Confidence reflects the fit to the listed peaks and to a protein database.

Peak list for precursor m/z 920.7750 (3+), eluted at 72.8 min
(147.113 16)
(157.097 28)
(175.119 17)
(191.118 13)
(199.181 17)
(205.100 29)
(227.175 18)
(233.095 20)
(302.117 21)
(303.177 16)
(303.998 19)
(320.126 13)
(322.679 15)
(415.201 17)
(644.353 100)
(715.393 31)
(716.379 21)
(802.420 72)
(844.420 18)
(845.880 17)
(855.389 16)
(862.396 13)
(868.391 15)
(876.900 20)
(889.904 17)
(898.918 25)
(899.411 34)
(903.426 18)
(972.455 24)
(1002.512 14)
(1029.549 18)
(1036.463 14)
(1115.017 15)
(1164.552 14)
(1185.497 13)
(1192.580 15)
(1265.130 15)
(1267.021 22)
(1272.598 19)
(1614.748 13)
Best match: TMSIVSYNHLGNNDGQNLSAPPQFR [highly likely, 90%]
Modified residues: none; Molecular formula: C118H182N36O39S; Calculated monoisotopic mass: 2759.3086 Da; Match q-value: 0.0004; Protein match: Inositol-3-phosphate synthase 1 (ISYNA1, Q2NL29); Protein's organism: Bos taurus; Observed mass: 2759.303 Da
Assignments: y1+ = 175.119 | a2+ = 205.100 | b2+ = 233.095 | b3-H2O+ = 302.117 | b3+ = 320.126 | y5++ = 322.679 | b4-H2O+ = 415.201 | y5+ = 644.353 | y6+ = 715.393 | y7+ = 802.420 | y9+ = 1029.549 | y20++ = 1115.017 | y21++ = 1164.552 | y15+ = 1614.748

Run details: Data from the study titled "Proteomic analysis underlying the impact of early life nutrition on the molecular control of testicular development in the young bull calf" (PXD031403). Species of origin: Bos taurus. Recorded for this sample: material: testes parenchyma. The digest was prepared with trypsin. Spectra were acquired by HCD fragmentation; the instrument was Q Exactive.